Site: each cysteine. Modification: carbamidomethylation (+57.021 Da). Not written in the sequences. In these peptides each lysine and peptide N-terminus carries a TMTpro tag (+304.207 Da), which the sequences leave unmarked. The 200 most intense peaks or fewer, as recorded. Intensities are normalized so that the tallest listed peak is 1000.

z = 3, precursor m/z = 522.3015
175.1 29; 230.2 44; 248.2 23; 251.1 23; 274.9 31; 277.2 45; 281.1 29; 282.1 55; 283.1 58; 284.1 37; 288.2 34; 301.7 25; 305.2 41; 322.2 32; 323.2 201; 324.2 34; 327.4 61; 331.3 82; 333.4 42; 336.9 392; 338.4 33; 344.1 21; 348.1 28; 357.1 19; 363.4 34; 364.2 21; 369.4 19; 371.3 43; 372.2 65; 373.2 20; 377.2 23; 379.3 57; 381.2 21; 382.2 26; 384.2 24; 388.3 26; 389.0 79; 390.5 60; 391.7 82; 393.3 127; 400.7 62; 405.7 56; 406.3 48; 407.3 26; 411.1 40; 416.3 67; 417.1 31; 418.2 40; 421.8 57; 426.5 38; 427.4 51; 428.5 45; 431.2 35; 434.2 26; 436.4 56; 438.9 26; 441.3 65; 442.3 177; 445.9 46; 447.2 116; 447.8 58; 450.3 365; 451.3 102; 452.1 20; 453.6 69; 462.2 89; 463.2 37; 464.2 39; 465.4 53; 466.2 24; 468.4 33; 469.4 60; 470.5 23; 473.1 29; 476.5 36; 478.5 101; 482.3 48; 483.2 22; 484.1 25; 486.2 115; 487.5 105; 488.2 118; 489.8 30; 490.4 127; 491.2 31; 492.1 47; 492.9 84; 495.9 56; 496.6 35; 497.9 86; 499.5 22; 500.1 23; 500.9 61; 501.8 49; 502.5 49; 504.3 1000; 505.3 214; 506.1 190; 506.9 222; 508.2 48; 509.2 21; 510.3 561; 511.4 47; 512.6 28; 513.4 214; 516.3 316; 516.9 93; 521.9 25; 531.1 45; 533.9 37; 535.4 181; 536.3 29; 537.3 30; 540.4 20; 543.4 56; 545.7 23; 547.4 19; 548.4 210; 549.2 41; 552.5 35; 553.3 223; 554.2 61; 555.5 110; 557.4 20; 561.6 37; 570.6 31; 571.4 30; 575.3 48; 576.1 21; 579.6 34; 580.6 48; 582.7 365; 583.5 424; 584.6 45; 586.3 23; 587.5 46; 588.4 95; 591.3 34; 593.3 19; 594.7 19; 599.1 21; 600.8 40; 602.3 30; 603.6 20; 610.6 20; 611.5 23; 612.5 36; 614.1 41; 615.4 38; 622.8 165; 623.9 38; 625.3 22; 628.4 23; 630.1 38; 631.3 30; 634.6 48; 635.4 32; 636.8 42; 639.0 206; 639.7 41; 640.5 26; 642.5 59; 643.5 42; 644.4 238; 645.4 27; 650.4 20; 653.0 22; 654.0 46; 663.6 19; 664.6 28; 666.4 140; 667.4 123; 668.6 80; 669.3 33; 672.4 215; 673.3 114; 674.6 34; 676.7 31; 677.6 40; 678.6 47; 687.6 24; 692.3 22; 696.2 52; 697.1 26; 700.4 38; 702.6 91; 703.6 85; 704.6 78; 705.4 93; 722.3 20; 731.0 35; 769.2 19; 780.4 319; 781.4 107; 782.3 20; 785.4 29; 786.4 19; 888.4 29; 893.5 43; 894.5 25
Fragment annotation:
175.1 y1
288.2 y2
416.3 y3
553.3 y4
666.4 y5
780.4 y6
893.5 y7
447.2 y7 2+
672.4 b3
336.9 b3 2+
785.4 b4
393.3 b4 2+
450.3 b5 2+
506.9 b6 2+
497.9 b6-H2O 2+
644.4 a3
535.4 b2 or y4-H2O
554.2 y4 isotope
673.3 b3 isotope
781.4 y6 isotope
786.4 b4 isotope
894.5 y7 isotope
ID: TEHINIHQLR
Conf.: 0.99
Error: +1.3 ppm; Explained intensity: 22%; Bonds covered: 7 of 9; From protein: Hematopoietic lineage cell-specific protein (Hcls1, Q68FX4); Taxon: Rattus norvegicus; Measured neutral mass: 1563.883 Da; Order not fixed by the main ion series: T1-H3

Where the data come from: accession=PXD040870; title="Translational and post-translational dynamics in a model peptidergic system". Source species: Rattus norvegicus. The protein sample was treated with trypsin for digestion. Fragmentation by CID; spectra measured on Orbitrap Fusion Lumos. Low-resolution MS/MS; allow 0.5 m/z on fragment masses.